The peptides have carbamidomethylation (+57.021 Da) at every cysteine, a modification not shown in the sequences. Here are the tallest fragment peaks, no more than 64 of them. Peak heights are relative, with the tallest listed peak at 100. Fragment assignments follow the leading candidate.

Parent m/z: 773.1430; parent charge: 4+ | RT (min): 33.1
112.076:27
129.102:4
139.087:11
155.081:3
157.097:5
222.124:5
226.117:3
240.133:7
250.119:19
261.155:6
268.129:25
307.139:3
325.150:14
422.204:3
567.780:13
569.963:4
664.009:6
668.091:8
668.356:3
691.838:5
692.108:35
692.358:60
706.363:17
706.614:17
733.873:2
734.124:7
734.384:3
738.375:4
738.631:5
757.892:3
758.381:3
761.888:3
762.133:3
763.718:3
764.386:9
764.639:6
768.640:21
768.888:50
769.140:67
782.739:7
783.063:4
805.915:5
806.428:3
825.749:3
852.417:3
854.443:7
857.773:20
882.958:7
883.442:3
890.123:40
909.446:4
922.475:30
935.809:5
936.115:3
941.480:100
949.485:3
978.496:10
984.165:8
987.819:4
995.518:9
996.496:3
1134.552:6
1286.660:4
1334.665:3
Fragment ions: 261.155 = y2 +NK | 852.417 = y8 | 909.446 = y9 +G | 1134.552 = y11 +PQ | 567.780 = y11^2 | 805.915 = y16^2 | 854.443 = y17^2 +P | 569.963 = y17^3 | 882.958 = y18^2 +G | 995.518 = y20^2 +PQ | 664.009 = y20^3 | 763.718 = y23^3 +GNK | 782.739 = y24^3 +G | 857.773 = y26^3 +PQ | 1334.665 = y27^2 +P | 890.123 = y27^3 | 922.475 = y28^3 +P | 692.108 = y28^4 | 941.480 = y29^3 +G | 706.363 = y29^4 | 984.165 = y30^3 +Q | 738.375 = y30^4 | 268.129 = b2 +(+42.01)-PQ | 325.150 = b3 +G | 422.204 = b4 +P | 691.838 = b14^2 | 978.496 = b20^2 | 129.102 = y1-H2O | 250.119 = b2-H2O | 307.139 = b3-H2O | 112.076 = a1 | 240.133 = a2 | 768.640 = precursor-H2O^4 | 768.888 = precursor-NH3^4 | 155.081 = internal-GP | 226.117 = internal-PQ | 692.358 = y28^4+i | 706.614 = y29^4+i | 738.631 = y30^4+i | 769.140 = precursor-NH3^4+i
Call: (+42.01)-PQGPPPQGGNKPQGPPPPGKPQGPPPQGDNK
How sure: confident
Mods: acetylation on the N-terminus | Molecular formula: C136H209N41O42 | Theoretical neutral mass: 3088.5479 Da | Observed mass: 3088.543 Da | Residues the ladder does not order: P6-Q7, G9-K11, P12-Q13, P16-K20, P21-Q22, P24-D29, N30-K31

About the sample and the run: The sample is from Homo sapiens. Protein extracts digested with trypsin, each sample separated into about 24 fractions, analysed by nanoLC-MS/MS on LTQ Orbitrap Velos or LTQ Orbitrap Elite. Protease: trypsin. Fragmentation: HCD.